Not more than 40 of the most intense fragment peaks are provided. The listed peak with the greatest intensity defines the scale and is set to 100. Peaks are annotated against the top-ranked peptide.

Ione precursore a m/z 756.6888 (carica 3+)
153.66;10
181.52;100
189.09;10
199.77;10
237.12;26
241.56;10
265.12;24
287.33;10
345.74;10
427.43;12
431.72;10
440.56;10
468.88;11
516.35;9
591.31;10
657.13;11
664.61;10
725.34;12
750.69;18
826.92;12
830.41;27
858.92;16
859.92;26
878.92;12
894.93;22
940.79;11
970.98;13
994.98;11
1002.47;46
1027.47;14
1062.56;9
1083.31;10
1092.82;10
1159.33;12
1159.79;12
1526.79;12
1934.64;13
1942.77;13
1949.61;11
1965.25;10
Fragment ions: {"y8": 1027.47, "y11²⁺ +M[Oxidation]FK": 725.34, "y13²⁺ +PI": 830.41, "y14²⁺ +G": 858.92, "y17²⁺ +SEA": 1002.47, "b2 +YT": 265.12, "y14-CH4SO²⁺": 826.92, "a2": 237.12, "precursor-H2O³⁺": 750.69}
Call: YTSEAGPIM[Oxidation]FKPTMM[Oxidation]FQTR (0.50); YTSEAGPIM[Oxidation]FKPTM[Oxidation]MFQTR (0.40)
Protein match: Uncharacterized protein (CHLRE_01g025400v5, A0A2K3E6E5)
Protein's organism: Chlamydomonas reinhardtii
Observed mass: 2267.045 Da

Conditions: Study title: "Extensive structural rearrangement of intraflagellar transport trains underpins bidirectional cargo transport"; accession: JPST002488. Taxon: Chlamydomonas reinhardtii. Conditions of this sample: strain: CC-4422 (dhc1b-3, mt+); genotype: dhc1b-3 temperature-sensitive dynein-2 heavy chain mutant; material: cilia; treatment: 34 °C for 10 hours, in situ DSSO cross-linking; medium: Tris-acetate-phosphate (TAP); extract: DSSO cross-linked peptides, size exclusion chromatography fraction; fraction: SEC C4. The peptides result from digestion with trypsin. The data come from Orbitrap Eclipse.